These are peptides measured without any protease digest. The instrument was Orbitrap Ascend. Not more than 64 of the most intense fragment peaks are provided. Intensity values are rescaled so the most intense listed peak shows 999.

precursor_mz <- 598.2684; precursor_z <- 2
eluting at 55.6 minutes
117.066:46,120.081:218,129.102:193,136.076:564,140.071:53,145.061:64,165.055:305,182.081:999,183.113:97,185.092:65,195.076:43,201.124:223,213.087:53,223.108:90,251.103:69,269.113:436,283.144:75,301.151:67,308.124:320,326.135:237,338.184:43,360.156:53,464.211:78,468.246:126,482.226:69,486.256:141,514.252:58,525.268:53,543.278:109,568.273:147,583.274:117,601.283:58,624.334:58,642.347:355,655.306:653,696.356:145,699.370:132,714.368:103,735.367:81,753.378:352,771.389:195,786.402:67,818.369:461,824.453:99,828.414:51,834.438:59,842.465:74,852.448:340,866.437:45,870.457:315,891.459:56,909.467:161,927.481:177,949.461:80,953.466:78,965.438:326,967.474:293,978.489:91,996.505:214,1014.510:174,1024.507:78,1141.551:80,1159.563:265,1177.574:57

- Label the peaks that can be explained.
  120.081 imm F, 136.076 imm Y, 182.081 y1, 213.087 b2-H2O, 338.184 y2, 360.156 b3-H2O, 568.273 y4, 655.306 y5, 818.369 y6, 965.438 y7

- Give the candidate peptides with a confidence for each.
  ETFYSTERY (0.99)